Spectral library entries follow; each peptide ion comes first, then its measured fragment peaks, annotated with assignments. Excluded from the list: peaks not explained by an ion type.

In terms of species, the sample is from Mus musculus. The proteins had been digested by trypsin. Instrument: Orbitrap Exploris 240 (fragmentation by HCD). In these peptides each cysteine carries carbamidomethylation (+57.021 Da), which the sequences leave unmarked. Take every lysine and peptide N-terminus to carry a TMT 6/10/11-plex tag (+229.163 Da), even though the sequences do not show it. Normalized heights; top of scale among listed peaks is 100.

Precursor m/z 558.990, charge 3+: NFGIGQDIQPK
* 120.081:6.6 "immonium F"
* 186.087:10.0 "internal GQ"
* 216.097:3.2 "internal QD-CO"
* 230.170:27.2 "cleaved tag"
* 237.167:12.3 "y2 2+"
* 244.092:9.2 "internal QD"
* 301.114:9.5 "internal GQD"
* 344.212:8.7 "b1"
* 376.275:39.1 "y1"
* 463.284:2.9 "a2"
* 473.328:100.0 "y2"
* 491.281:9.1 "b2"
* 548.302:45.5 "b3"
* 583.376:7.3 "y3-H2O"
* 584.359:16.6 "y3-NH3"
* 601.386:8.3 "y3"
* 633.391:14.5 "a4"
* 661.386:37.6 "b4"
* 718.407:14.4 "b5"
* 846.467:5.7 "b6"
* 944.466:4.9 "b7-NH3"
* 961.493:53.2 "b7"
* 1074.577:3.1 "b8"
Posterior probability: 99%

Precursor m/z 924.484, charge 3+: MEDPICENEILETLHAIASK
* 110.071:100.0 "immonium H"
* 133.043:14.8 "immonium C(cam)"
* 209.103:18.5 "internal HA"
* 230.170:55.0 "cleaved tag"
* 243.134:11.3 "internal EI"
* 244.093:22.1 "internal EN"
* 290.080:8.3 "internal CE"
* 322.188:10.0 "internal LHA"
* 376.275:26.2 "y1"
* 404.123:13.5 "internal CEN"
* 428.266:17.7 "y6 2+"
* 463.307:30.0 "y2"
* 490.255:11.4 "b2"
* 534.345:71.9 "y3"
* 605.280:89.4 "b3"
* 647.429:58.3 "y4"
* 702.333:13.9 "b4"
* 718.466:74.2 "y5"
* 815.416:72.0 "b5"
* 855.525:50.1 "y6"
* 968.607:13.9 "y7"
* 975.446:18.2 "b6"
* 1069.660:10.3 "y8"
* 1104.487:14.3 "b7"
* 1198.702:11.3 "y9"
* 1218.534:11.9 "b8"
* 1347.575:34.0 "b9"
* 1460.661:12.1 "b10"
Posterior probability: 99%

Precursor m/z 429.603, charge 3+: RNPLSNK
* 112.087:12.0 "immonium R-NH3"
* 193.639:17.5 "b1 2+"
* 230.170:66.3 "cleaved tag"
* 250.661:23.3 "b2 2+"
* 299.186:9.5 "b3 2+"
* 376.275:40.6 "y1"
* 483.287:100.0 "b2-NH3"
* 490.318:21.0 "y2"
* 577.350:86.5 "y3"
* 690.434:8.2 "y4"
* 693.425:7.5 "b4-NH3"
* 787.487:19.9 "y5"
Posterior probability: 99%

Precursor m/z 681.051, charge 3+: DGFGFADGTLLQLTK
* 120.081:30.0 "immonium F"
* 230.170:100.0 "cleaved tag"
* 376.275:55.9 "y1"
* 477.323:90.2 "y2"
* 590.407:54.8 "y3"
* 606.308:44.5 "b4"
* 701.439:26.8 "y4-NH3"
* 718.465:40.4 "y4"
* 725.383:12.7 "a5"
* 753.376:48.2 "b5"
* 824.412:28.3 "b6"
* 831.551:18.5 "y5"
* 939.440:22.3 "b7"
* 996.461:18.9 "b8"
* 1079.498:39.5 "b9-H2O"
* 1097.508:27.8 "b9"
* 1210.593:14.2 "b10"
Posterior probability: 99%